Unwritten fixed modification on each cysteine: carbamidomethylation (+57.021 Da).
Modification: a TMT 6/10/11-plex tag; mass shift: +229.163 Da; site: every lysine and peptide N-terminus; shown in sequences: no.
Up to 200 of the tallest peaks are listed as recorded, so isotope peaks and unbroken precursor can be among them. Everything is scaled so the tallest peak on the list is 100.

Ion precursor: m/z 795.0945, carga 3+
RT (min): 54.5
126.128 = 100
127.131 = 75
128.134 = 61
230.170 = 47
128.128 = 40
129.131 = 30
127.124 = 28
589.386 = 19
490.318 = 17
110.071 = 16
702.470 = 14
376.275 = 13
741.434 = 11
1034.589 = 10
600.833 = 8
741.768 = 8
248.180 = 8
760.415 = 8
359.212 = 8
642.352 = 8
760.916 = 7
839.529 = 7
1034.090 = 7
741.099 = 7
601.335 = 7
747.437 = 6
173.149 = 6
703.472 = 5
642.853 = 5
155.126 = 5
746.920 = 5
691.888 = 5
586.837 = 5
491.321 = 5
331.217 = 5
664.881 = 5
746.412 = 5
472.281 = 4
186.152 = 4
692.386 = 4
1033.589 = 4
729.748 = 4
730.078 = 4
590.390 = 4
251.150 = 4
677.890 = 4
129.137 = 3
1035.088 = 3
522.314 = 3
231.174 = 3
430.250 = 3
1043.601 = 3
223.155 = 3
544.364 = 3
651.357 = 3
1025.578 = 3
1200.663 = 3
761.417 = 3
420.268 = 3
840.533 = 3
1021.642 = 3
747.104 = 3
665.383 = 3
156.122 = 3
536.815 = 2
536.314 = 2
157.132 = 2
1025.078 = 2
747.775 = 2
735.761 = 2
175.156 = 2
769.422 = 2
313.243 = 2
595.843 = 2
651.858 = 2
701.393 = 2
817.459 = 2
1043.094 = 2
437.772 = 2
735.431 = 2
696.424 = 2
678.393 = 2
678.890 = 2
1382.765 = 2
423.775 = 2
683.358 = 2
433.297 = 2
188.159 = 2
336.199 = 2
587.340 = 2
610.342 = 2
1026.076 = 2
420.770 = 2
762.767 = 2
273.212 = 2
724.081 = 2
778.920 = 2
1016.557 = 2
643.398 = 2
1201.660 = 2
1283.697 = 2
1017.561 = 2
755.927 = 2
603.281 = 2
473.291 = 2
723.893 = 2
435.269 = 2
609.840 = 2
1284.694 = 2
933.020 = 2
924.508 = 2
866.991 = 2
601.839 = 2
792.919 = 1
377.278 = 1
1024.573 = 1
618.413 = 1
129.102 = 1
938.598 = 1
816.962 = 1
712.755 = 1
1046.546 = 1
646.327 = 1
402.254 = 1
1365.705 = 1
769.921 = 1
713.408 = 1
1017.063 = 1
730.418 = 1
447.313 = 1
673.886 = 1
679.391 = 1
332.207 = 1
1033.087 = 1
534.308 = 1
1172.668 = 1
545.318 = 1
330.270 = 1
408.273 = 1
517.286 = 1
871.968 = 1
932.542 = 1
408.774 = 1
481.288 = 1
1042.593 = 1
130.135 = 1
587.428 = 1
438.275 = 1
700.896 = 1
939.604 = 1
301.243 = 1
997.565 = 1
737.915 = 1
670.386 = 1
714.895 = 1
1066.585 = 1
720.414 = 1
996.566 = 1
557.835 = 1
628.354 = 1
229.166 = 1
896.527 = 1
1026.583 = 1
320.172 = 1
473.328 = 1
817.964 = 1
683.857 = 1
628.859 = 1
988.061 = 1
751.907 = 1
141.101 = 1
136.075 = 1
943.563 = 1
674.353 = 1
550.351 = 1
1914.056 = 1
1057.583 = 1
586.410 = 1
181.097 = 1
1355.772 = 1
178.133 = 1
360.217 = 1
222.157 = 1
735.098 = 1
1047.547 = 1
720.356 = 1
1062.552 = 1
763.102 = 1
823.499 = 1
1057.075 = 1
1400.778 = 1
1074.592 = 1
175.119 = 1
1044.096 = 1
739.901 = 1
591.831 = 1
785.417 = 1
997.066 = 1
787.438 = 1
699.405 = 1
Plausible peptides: {"EASKS[Phospho]QEM[Oxidation]VHLVNK": 0.98}
Mods: phosphorylation on S5 and oxidation on M8
Calculated mass: 2382.2587 Da
Backbone bonds with an ion: 10 of 13
Protein match: CD44 antigen (CD44, P16070)
Residues: 702-715
Taxon: Homo sapiens
Observed mass: 2382.262 Da
Peptide ends: one end was not made by the enzyme
Marked peaks: y1 = 376.275, y2 = 490.318, y3 = 589.386, y4 = 702.470, y5 = 839.529, y5^2 = 420.268, y6 = 938.598, b1 = 359.212, b2 = 430.250, b3 = 517.286, b4^2 = 437.772, y2-17 = 473.291, b5-98 = 943.563, b5-98^2 = 472.281, b6-98^2 = 536.314, b7-98 = 1200.663, b7-98^2 = 600.833, b8-98^2 = 674.353, a1 = 331.217, a2 = 402.254, imm H = 110.071, tag ion = 230.170, reporter ion = 126.128, reporter ion = 127.124, reporter ion = 127.131, reporter ion = 128.128, reporter ion = 128.134, reporter ion = 129.131, reporter ion = 129.137, reporter ion = 130.135, tag ion+i = 231.174, b1+i = 360.217, y1+i = 377.278, y5^2+i = 420.770, b4^2+i = 438.275, y2+i = 491.321, b6-98^2+i = 536.815, y3+i = 590.390, b7-98^2+i = 601.335, b7-98^2+2i = 601.839, y4+i = 703.472, y5+i = 840.533, y6+i = 939.604, b7-98+i = 1201.660

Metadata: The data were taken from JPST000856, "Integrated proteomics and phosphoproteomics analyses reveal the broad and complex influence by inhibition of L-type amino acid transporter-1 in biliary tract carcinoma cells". Source organism: Homo sapiens. The sample: strain: HuCCT1; material: biliary tract cancer cells; extract: IMAC phosphopeptide enrichment. Digested with trypsin. The spectra were recorded on Q Exactive.